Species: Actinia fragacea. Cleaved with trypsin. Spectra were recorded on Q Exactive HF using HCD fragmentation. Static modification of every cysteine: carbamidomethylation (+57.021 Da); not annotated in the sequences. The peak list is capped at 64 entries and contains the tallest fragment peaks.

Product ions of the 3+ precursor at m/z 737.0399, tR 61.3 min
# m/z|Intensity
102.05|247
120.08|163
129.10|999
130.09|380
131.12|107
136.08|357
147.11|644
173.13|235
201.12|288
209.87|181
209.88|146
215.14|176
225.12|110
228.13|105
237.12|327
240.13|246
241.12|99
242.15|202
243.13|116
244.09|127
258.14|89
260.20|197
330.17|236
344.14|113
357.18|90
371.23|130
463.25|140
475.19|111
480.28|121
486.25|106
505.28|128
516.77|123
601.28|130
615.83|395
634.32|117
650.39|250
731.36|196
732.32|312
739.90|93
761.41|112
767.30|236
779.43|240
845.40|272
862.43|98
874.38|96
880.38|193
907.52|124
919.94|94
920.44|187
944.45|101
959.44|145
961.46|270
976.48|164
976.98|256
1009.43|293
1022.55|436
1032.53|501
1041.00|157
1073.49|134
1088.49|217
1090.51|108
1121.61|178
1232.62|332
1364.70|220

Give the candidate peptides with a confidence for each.
KELDDMINEVDKEGLGYIK (very strong)

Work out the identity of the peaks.
147.11: y1+
260.20: y2+
480.28: y4+
650.39: y6+
779.43: y7+
907.52: y8+
1022.55: y9+
1121.61: y10+
1364.70: y12+
862.43: y15++
919.94: y16++
976.48: y17++
1041.00: y18++
258.14: b2+
371.23: b3+
486.25: b4+
601.28: b5+
732.32: b6+
845.40: b7+
959.44: b8+
1088.49: b9+
129.10: y1-H2O+
130.09: y1-NH3+
463.25: y4-NH3+
761.41: y7-H2O+
240.13: b2-H2O+
241.12: b2-NH3+
731.36: prec-NH3+++
215.14: internal EL-CO
225.12: internal EL-H2O
228.13: internal IN
243.13: internal EL
244.09: internal NE
344.14: internal LDD
357.18: internal INE
475.19: internal LDDM
102.05: imm E
136.08: imm Y
920.44: y16++ isotope
976.98: y17++ isotope
Probable second peptide in the scan: KFESDCIELENNVENLMK (3+), giving y4+ 505.28, y5+ 634.32, b6+ 767.30, b7+ 880.38, b8+ 1009.43, y9+ 1090.51